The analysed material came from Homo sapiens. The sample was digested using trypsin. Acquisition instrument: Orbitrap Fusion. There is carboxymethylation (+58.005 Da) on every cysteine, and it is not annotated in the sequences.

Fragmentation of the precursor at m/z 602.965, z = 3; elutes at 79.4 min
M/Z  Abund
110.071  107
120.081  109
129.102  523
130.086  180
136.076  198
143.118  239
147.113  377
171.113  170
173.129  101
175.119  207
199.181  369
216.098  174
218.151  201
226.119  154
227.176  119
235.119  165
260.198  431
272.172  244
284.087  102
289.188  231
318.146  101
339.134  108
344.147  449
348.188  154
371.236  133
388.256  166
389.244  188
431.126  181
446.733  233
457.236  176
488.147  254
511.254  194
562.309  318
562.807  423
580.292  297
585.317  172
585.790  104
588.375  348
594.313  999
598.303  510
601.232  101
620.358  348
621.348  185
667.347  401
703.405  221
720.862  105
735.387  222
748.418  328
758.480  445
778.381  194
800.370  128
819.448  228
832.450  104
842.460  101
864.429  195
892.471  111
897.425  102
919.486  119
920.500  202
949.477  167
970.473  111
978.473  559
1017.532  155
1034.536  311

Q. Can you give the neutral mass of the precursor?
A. With 1.00728 as the proton mass, (m/z − 1.00728) × 3 = 1805.873 Da.

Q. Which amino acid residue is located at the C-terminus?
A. K, lysine.

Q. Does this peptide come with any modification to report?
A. None.

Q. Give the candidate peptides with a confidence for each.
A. HPYTVPYGPQGVYSNK
Reliability: very strong, 99%
Could also be: none close

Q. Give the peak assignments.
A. 110.071 is immonium H | 129.102 is y1-H2O | 130.086 is y1-NH3 | 136.076 is immonium Y | 147.113 is y1 | 235.119 is b2 | 318.146 is int PYG | 348.188 is y3 | 446.733 is y8++ | 511.254 is y4 | 580.292 is b5-H2O | 598.303 is b5 | 667.347 is y6 | 778.381 is y7-NH3 | 897.425 is b8-H2O | 949.477 is y9

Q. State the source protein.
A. Tyrosine-protein phosphatase non-receptor type 14 (PTPN14, Q15678), residues 494 to 509.

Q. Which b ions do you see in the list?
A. b2 and b5.

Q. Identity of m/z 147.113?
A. Assignment for m/z 147.113: y1, i.e. the last residue (K), charge 1+.

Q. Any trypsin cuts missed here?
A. The peptide contains none.